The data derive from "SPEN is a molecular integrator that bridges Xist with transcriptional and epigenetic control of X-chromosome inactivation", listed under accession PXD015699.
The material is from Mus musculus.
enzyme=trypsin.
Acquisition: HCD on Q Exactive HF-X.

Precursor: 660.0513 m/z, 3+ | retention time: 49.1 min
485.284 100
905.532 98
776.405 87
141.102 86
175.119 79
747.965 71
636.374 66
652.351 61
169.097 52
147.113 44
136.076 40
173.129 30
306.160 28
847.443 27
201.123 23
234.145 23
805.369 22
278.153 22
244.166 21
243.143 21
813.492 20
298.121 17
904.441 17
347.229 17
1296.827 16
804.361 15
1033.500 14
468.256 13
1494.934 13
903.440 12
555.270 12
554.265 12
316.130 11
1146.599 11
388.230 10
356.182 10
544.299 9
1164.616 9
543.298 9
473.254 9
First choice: APPSMPTPSSLKKPLVLSK
Reliability: probable
Close rivals: none found
Formula: C90H156N22O25S; Intensity explained: 40%; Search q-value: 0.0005; Protein match: SURP and G-patch domain-containing protein 1 (Sugp1, Q8CH02); Location: 108-126
Peak labels: 905.53 -> y17^2, 141.10 -> a2, 747.97 -> y14^2, 636.37 -> y18^3, 169.10 -> b2, 147.11 -> y1, 234.15 -> y2, 813.49 -> y15^2, 347.23 -> y3, 1296.83 -> y12, 1494.93 -> y14